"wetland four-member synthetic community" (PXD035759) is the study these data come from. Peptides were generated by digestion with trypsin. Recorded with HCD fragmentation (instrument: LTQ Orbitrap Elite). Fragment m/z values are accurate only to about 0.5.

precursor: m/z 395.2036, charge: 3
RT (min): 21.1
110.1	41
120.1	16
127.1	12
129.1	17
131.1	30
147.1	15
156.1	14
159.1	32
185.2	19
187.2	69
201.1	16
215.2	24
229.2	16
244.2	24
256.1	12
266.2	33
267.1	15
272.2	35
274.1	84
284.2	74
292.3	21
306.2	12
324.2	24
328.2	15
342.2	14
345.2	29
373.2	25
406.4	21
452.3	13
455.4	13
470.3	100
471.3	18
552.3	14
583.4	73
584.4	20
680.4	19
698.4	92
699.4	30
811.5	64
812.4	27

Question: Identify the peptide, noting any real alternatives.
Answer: TGDVLDLGEHK
P(correct): 0.99
Runners-up: none

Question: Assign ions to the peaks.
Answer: 110.1 = immonium H; 129.1 = y1-H2O; 131.1 = a2; 147.1 = y1; 159.1 = b2; 187.2 = b4++; 256.1 = b3-H2O; 266.2 = y2-H2O; 274.1 = b3; 284.2 = y2; 292.3 = y5++ or b6-H2O++; 345.2 = a4; 373.2 = b4; 406.4 = y7++; 452.3 = y4-H2O; 470.3 = y4; 471.3 = y4 13C; 583.4 = y5; 584.4 = y5 13C; 680.4 = y6-H2O; 698.4 = y6; 699.4 = y6 13C; 811.5 = y7; 812.4 = y7 13C

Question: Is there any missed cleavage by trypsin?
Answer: None present.